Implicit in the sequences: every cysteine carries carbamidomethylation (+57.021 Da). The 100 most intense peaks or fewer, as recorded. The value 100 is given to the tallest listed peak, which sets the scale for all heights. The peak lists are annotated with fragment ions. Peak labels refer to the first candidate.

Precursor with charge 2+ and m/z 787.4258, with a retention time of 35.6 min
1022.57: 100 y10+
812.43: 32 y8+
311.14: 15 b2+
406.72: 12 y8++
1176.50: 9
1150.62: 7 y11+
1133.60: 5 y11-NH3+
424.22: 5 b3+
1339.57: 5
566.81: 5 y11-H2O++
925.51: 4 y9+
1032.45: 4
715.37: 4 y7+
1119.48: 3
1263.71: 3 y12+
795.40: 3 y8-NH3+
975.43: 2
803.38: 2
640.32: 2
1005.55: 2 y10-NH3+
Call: FYLQPLPPTEAAAR (90%)
Molecular formula: C74H112N18O20; Error: +4.5 ppm; Cleavages seen: 6 of 13; Residues whose order the peaks leave open: F1-Y2, P8-R14

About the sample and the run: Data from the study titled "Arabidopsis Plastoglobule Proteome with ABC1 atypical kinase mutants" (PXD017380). The sample was obtained from Arabidopsis thaliana. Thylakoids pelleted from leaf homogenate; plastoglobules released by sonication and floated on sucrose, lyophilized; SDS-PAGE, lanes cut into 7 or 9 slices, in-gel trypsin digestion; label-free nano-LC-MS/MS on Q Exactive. Proteolysis was carried out with trypsin. Data were collected on Q Exactive.